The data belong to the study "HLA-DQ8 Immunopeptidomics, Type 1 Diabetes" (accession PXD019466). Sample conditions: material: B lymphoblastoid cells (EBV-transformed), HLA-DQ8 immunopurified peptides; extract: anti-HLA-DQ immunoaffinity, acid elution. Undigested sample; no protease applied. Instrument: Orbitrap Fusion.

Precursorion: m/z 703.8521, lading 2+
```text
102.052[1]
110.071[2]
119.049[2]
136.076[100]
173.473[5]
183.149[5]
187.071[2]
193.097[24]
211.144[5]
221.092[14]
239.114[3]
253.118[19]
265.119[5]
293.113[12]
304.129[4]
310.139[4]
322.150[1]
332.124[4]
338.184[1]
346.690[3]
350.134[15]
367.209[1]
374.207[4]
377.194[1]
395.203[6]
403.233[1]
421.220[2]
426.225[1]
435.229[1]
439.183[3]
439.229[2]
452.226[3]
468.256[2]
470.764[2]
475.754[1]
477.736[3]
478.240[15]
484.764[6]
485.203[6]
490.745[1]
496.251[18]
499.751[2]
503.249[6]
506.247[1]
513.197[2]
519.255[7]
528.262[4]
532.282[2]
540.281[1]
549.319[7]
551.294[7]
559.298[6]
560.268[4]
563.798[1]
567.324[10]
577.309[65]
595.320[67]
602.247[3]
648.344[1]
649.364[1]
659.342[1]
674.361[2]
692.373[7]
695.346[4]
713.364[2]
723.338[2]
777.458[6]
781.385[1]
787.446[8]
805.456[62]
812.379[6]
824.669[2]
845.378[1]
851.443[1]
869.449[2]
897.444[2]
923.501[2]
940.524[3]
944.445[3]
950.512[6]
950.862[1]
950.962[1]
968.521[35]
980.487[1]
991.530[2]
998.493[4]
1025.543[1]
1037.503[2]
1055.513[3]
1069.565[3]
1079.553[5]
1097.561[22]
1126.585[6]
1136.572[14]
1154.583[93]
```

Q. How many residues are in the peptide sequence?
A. A total of 13 residues.

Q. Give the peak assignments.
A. 253.12 -> y2; 310.14 -> y3; 439.18 -> y4; 602.25 -> y5; 812.38 -> y7; 395.20 -> b4; 496.25 -> b5; 595.32 -> b6; 692.37 -> b7; 346.69 -> b7^2+; 805.46 -> b8; 403.23 -> b8^2+; 968.52 -> b9; 484.76 -> b9^2+; 1097.56 -> b10; 1154.58 -> b11; 377.19 -> b4-H2O; 478.24 -> b5-H2O; 577.31 -> b6-H2O; 674.36 -> b7-H2O; 787.45 -> b8-H2O; 950.51 -> b9-H2O; 475.75 -> b9-H2O^2+; 1079.55 -> b10-H2O; 540.28 -> b10-H2O^2+; 1136.57 -> b11-H2O; 367.21 -> a4; 468.26 -> a5; 567.32 -> a6; 777.46 -> a8; 940.52 -> a9; 1069.57 -> a10; 1126.59 -> a11; 183.15 -> int. PI-CO; 187.07 -> int. EG; 193.10 -> int. GY-CO; 211.14 -> int. PI; 221.09 -> int. GY; 239.11 -> int. TH; 265.12 -> int. YE-CO; 293.11 -> int. YE; 332.12 -> int. YEG-H2O; 338.18 -> int. VTH; 350.13 -> int. YEG; 374.21 -> int. PIY; 439.23 -> int. VTHT; 503.25 -> int. PIYE; 513.20 -> int. YEGY; 560.27 -> int. PIYEG; 723.34 -> int. PIYEGY; 110.07 -> H immonium; 136.08 -> Y immonium

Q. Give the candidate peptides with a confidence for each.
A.
* GVTHTVPIYEGYA (confidence 99%)